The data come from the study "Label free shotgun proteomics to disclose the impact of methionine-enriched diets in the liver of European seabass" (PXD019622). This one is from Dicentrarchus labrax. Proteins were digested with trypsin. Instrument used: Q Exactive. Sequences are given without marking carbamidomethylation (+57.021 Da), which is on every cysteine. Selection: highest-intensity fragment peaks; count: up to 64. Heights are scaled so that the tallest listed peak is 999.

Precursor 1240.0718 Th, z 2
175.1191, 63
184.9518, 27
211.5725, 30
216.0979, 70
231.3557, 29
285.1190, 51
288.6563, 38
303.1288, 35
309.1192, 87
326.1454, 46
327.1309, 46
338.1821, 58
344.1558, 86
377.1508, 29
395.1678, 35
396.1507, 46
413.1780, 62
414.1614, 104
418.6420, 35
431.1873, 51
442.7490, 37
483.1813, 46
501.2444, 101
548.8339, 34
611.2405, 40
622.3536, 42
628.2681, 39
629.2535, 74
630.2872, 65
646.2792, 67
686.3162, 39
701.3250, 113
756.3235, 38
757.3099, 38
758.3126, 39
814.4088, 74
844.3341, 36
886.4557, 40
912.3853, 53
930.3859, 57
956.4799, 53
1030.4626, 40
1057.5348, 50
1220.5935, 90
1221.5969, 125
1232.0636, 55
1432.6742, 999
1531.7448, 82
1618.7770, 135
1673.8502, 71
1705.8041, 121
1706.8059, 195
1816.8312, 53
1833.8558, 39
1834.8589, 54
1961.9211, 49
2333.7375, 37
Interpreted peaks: y1 175.1191, b2 216.0979, int. SQS-H2O 285.1190, int. SQS 303.1288, b3-H2O 326.1454, b3-NH3 327.1309, y2 338.1821, b3 344.1558, b4-H2O 413.1780, b4-NH3 414.1614, b4 431.1873, y3 501.2444, b6-H2O 628.2681, b6-NH3 629.2535, y4 630.2872, b6 646.2792, y5 701.3250, b7-H2O 756.3235, b7-NH3 757.3099, y6 814.4088, b9-H2O 930.3859, y8 956.4799, y9 1057.5348, y10 1220.5935, y10 13C 1221.5969, y12 1432.6742, y13 1531.7448, y14 1618.7770, y15 1705.8041, y15 13C 1706.8059, y16-NH3 1816.8312, y16 1833.8558, y16 13C 1834.8589, y17 1961.9211
Best hit: QSQSSQQSSVPDYTAALAEYYR - confident, 99%
PTMs: none
Elemental formula: C106H159N29O40
Error: -0.3 ppm
Intensity explained: 78%